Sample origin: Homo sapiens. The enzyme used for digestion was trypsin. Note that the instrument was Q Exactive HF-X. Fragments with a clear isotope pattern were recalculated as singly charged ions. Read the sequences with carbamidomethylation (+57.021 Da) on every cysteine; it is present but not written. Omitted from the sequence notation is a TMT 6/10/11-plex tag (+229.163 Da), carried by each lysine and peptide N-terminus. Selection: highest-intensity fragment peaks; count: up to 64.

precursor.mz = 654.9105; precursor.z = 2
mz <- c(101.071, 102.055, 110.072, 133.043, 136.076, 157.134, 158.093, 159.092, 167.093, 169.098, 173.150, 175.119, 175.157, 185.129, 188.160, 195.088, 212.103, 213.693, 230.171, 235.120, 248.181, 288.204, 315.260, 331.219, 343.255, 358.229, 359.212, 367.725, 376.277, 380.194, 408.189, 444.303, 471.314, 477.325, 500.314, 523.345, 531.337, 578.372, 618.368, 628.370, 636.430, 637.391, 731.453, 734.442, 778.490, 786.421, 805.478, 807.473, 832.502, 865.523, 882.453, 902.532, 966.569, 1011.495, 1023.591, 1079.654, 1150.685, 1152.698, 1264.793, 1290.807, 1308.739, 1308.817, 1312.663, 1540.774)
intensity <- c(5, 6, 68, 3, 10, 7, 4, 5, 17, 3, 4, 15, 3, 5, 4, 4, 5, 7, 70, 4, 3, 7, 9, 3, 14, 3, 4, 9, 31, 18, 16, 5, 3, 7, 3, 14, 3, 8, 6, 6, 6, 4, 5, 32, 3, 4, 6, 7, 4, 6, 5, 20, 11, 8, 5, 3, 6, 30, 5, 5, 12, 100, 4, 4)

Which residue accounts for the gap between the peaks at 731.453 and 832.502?
The two peaks differ by 101.049; this matches threonine (T), residue mass 101.048.

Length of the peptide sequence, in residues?
Peptide length = 8 residues.

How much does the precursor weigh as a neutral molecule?
1307.806 Da [(m/z − 1.00728) × 2].

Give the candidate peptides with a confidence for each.
  LTSSLTTK, probability 0.85
  LTSSITTK, probability 0.15
The I/L forms fit the peaks equally well.

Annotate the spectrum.
230.171: cleaved tag; 315.260: a1; 343.255: b1; 376.277: y1; 444.303: b2; 477.325: y2; 531.337: b3; 578.372: y3; 618.368: b4; 731.453: b5; 778.490: y5; 832.502: b6; 865.523: y6; 966.569: y7; 1308.817: parent